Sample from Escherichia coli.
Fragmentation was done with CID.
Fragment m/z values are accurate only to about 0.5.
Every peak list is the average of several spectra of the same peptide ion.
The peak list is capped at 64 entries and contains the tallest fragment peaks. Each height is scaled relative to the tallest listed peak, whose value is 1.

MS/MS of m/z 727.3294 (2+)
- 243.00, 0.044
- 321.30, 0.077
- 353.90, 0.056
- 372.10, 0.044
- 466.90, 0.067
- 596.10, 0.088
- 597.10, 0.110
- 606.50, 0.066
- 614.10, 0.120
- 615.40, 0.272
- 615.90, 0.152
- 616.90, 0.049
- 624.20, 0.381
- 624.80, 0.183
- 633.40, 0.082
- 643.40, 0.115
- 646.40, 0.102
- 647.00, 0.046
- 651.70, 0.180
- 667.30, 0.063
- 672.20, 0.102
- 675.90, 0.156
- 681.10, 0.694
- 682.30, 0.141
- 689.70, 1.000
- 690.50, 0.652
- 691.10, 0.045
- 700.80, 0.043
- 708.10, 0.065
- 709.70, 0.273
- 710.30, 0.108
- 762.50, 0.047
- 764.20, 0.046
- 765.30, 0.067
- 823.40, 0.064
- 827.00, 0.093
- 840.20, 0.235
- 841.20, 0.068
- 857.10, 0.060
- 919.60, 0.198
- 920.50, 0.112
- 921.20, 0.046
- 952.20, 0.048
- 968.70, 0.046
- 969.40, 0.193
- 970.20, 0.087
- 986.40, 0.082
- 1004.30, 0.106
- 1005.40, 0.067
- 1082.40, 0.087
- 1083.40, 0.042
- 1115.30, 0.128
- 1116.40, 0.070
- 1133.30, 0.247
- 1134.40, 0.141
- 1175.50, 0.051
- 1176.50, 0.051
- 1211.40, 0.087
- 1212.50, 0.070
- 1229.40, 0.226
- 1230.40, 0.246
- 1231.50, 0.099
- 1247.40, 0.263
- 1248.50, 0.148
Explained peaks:
y5+	597.10
y7+	840.20
y8+	969.40
y9+	1082.40
y10+	1211.40
b2+	243.00
b3+	372.10
b5+	614.10
b8+	1004.30
b9+	1133.30
b10+	1247.40
b10++	624.20
b11++	689.70
y6-NH3+	708.10
y8-NH3+	952.20
b5-H2O+	596.10
b8-H2O+	986.40
b9-H2O+	1115.30
b10-H2O+	1229.40
b10-NH3+	1230.40
y7+ iso1	841.20
b8+ iso1	1005.40
y9+ iso1	1083.40
b9+ iso1	1134.40
y10+ iso1	1212.50
b10-NH3+ iso1	1231.50
b10+ iso1	1248.50
Top hit: EIELEDKFENMG - 99%
Modifications: none
Share of listed intensity explained: 48%
Backbone bonds with an ion: 9 of 11
Protein match: Chaperonin GroEL (groEL, P0A6F5)
Stretches of unproven order: E1-I2, D6-K7